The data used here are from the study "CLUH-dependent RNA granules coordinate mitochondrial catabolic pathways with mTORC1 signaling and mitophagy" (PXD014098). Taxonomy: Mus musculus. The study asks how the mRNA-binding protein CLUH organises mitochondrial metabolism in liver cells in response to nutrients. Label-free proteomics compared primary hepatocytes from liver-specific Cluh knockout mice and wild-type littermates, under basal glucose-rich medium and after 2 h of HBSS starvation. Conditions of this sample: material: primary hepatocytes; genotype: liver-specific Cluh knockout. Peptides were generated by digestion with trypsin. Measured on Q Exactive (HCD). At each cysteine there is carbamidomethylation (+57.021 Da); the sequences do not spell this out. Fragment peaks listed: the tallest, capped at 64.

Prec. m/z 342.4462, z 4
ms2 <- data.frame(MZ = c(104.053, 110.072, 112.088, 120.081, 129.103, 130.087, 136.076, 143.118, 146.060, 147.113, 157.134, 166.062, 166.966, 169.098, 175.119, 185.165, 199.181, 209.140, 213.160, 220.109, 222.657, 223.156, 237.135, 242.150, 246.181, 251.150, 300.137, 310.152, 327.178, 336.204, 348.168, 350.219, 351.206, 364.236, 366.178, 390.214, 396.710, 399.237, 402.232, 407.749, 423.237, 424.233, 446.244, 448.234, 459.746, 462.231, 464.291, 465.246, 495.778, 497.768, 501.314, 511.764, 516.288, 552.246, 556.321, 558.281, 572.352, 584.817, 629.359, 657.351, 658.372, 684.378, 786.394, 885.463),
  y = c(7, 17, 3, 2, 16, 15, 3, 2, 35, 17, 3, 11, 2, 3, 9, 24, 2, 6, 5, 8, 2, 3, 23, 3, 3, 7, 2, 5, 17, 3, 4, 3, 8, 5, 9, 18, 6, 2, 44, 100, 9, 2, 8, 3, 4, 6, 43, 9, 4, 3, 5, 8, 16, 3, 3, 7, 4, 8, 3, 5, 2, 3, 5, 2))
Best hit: VVHLDVRGNMVK, almost certain
Elemental formula: C59H103N19O16S; Monoisotopic mass: 1365.7551 Da; Matched intensity: 33%; Backbone bonds with an ion: 8 of 11; Organism: Mus musculus; Precursor neutral mass: 1365.756 Da; Order not shown by the fragments: V6-N9
Fragment assignments:
104.053: immonium M
110.072: immonium H
112.088: immonium R-NH3
129.103: y1-H2O
130.087: y1-NH3
147.113: y1
246.181: y2
336.204: b3
350.219: internal-VHL
366.178: internal-HLD
390.214: y10+++
402.232: y7++
423.237: y11+++
459.746: y8++
465.246: internal-VHLD
495.778: b9++
516.288: y9++
584.817: y10++